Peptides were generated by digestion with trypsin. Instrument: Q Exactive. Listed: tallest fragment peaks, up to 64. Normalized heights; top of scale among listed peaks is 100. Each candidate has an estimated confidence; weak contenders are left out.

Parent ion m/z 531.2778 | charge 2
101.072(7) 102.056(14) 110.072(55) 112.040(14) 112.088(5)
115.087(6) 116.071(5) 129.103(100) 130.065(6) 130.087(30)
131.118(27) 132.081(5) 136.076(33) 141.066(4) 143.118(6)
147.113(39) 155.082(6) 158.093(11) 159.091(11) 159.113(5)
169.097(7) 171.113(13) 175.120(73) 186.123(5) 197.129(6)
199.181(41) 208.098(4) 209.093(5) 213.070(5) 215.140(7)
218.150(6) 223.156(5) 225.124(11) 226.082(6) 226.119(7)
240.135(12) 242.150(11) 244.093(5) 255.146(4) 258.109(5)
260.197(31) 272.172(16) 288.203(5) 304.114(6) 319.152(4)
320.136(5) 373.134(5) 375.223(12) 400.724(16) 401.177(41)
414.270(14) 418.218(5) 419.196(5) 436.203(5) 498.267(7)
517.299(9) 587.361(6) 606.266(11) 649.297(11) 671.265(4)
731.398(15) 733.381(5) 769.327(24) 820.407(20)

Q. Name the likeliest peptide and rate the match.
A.
1. IQSTDAADLK (0.99)

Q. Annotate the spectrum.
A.
ion	m/z
y1	147.113
y2	260.197
y3	375.223
y5	517.299
y7	733.381
y8	820.407
b2	242.150
y1-H2O	129.103
y1-NH3	130.087
b2-NH3	225.124
imm Q	101.072

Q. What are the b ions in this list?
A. b2.

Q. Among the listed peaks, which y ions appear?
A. y1, y2, y3, y5, y7 and y8.

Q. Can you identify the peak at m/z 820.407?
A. m/z 820.407 is assigned as y8, that is, the last 8 residues (STDAADLK), charge 1+.